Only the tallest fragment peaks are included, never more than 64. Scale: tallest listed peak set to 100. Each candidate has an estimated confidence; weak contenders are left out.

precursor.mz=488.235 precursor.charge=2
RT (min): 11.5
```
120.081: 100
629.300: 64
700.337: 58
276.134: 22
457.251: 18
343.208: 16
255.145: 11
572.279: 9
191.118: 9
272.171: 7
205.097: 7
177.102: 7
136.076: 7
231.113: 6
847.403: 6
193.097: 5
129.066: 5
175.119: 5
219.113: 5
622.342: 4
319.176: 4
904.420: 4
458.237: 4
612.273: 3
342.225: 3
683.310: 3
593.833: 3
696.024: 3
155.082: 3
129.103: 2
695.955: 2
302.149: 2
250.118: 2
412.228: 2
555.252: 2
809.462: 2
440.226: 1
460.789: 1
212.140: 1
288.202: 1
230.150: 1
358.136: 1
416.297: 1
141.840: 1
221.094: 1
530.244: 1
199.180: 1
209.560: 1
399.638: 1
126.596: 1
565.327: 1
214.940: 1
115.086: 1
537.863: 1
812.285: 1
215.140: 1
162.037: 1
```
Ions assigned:
y1 +R: 175.119
y2 +P: 272.171
y3 +A: 343.208
y4 +D: 458.237
y5 +N: 572.279
y6 +G: 629.300
y7 +A: 700.337
y8 +F: 847.403
y9 +G: 904.420
b2 +AG: 129.066
b3 +F: 276.134
y2-NH3: 255.145
y4-H2O: 440.226
y5-NH3: 555.252
y6-NH3: 612.273
y7-NH3: 683.310
internal GF-CO: 177.102
internal FA-CO: 191.118
internal GF: 205.097
internal FA: 219.113
internal AGND: 358.136
imm. F: 120.081
Sequence: AGFAGNDAPR
Confidence: secure, 98%
PTMs: none; Molecular formula: C41H62N14O14; Monoisotopic mass: 974.4570 Da; Share of listed intensity explained: 80%

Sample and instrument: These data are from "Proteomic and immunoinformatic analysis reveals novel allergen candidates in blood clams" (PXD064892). The digesting enzyme was trypsin. Acquired on Orbitrap Exploris 240.